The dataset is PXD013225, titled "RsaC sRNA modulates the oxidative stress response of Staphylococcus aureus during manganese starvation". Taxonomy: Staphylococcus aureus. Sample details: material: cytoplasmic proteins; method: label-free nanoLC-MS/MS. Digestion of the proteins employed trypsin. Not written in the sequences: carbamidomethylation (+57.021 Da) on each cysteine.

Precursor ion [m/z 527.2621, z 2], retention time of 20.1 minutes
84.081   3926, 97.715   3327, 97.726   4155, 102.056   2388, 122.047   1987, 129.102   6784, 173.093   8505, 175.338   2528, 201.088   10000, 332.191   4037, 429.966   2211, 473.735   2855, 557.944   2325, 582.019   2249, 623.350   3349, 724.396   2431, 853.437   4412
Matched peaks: y3 +GQK (332.191), y5 +YK (623.350), y6 +T (724.396), y7 +E (853.437), b2 +AE (201.088), y1-H2O (129.102), a2 (173.093), immonium K-NH3 (84.081), immonium E (102.056)
Leading candidate: AEETYKGQK 99%
Mods: none; Precursor error: -4.0 ppm; Intensity explained: 68%; Cleavages seen: 4 of 8; Measured neutral mass: 1052.510 Da